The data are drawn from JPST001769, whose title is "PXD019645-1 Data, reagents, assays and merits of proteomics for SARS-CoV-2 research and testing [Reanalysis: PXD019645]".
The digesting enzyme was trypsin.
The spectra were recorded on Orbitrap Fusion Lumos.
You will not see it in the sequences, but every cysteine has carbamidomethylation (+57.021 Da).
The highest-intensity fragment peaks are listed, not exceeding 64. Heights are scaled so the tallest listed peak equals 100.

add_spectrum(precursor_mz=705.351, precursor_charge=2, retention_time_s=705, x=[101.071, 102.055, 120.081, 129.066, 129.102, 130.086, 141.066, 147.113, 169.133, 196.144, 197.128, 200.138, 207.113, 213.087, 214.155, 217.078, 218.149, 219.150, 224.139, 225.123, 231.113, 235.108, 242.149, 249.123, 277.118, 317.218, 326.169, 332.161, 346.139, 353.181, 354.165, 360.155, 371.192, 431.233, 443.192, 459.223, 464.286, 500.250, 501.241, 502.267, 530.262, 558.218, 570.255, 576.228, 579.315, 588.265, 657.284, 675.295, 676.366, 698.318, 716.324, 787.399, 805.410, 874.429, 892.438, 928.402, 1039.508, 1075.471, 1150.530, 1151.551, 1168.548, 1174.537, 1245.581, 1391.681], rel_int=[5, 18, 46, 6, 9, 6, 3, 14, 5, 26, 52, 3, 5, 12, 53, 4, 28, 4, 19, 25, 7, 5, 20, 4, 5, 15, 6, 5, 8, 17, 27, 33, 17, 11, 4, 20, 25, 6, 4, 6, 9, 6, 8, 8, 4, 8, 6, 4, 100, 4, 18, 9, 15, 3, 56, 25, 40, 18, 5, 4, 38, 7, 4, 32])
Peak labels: 101.071 [a1]; 102.055 [imm E]; 120.081 [imm F]; 129.102 [y1-18]; 130.086 [y1-17]; 147.113 [y1]; 200.138 [y2-18]; 207.113 [int. FS-28]; 213.087 [int. PD]; 214.155 [a2]; 218.149 [y2]; 224.139 [b2-18]; 225.123 [b2-17]; 235.108 [int. FS]; 242.149 [b2]; 249.123 [int. EF-28]; 277.118 [int. EF]; 317.218 [y3]; 353.181 [b3-18]; 354.165 [b3-17]; 360.155 [int. PDF]; 371.192 [b3]; 459.223 [int. PDFV]; 464.286 [y4]; 500.250 [b4-18]; 530.262 [int. PDFVA]; 579.315 [y5]; 588.265 [b5-17]; 676.366 [y6]; 716.324 [b6-18]; 787.399 [y7-18]; 805.410 [y7]; 874.429 [y8-18]; 892.438 [y8]; 928.402 [b8-18]; 1039.508 [y9]; 1075.471 [b9-18]; 1150.530 [y10-18]; 1168.548 [y10]; 1174.537 [b10-18]; 1245.581 [b11-18]
Putative peptide: QLEFSEPDFVAK - 99%
PTMs: none
Chemical formula: C65H96N14O21
Explained intensity: 78%
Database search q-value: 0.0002
Residues whose order the peaks leave open: Q1-L2